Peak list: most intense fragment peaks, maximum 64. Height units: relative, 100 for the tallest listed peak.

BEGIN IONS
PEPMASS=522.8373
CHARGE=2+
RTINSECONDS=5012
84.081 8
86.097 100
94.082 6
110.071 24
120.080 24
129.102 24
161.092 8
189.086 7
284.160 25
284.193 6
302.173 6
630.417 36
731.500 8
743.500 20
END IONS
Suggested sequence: STLIGLLLSK - fairly high
PTMs: none
Chemical formula: C48H89N11O14
Precursor mass error: +1.0 ppm
Share of listed intensity explained: 78%
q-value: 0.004
Protein: Leucine-rich PPR motif-containing protein, mitochondrial (Lrpprc, Q6PB66)
Location: 1070-1079
Measured neutral mass: 1043.660 Da
Termini: one end was not made by the enzyme
Annotation:
86.097 imm(L/I)
630.417 y6
284.160 b3-H2O
129.102 y1-H2O
743.500 y7
84.081 imm(K-NH3)
161.092 a2
189.086 b2
302.173 b3

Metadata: Species sampled: Mus musculus. Sample details: material: macrophages; treatment: interleukin-4; extract: K-ε-GG ubiquitin remnant peptide enrichment. Digestion enzyme: trypsin. Setup: Q Exactive, HCD.